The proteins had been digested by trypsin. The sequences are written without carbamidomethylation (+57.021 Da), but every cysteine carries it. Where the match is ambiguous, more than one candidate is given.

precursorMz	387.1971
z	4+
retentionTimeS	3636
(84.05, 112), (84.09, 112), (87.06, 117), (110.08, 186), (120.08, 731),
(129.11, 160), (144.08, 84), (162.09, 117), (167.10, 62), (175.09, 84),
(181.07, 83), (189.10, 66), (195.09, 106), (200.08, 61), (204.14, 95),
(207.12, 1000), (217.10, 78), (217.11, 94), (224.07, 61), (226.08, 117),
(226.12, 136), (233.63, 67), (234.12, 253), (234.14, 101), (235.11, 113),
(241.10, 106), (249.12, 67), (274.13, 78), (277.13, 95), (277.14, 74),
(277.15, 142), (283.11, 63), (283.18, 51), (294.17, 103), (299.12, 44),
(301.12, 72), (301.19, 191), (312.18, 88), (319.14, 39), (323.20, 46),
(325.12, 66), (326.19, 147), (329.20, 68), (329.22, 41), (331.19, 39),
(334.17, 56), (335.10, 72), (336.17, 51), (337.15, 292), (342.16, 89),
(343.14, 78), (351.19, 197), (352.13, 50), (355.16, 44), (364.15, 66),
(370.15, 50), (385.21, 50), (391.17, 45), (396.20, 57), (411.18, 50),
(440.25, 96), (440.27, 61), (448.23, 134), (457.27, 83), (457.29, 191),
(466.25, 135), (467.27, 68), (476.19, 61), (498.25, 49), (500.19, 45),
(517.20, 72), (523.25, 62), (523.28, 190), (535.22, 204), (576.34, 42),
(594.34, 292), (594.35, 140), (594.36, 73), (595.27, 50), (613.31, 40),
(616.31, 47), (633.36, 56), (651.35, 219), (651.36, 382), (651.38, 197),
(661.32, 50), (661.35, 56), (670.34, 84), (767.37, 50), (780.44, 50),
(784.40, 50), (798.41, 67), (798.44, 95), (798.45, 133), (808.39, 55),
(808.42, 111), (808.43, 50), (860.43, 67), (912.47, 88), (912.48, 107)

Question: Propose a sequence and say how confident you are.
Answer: SFENGVNFGHRPGK (99%)

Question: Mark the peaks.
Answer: 120.08: imm. F, 204.14: y2+, 207.12: a2+, 217.10: b2-H2O+, 235.11: b2+, 283.11: int. ENG-H2O, 283.18: y3-H2O+, 301.12: int. ENG, 301.19: y3+, 326.19: y6++, 342.16: int. FGH, 351.19: int. GHR, 364.15: b3+, 391.17: int. FEN, 448.23: y8-NH3++, 457.29: y4+, 517.20: b5-H2O+, 535.22: b5+, 594.35: y5+, 651.36: y6+, 798.44: y7+, 912.48: y8+

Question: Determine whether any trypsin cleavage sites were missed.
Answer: No missed cleavages.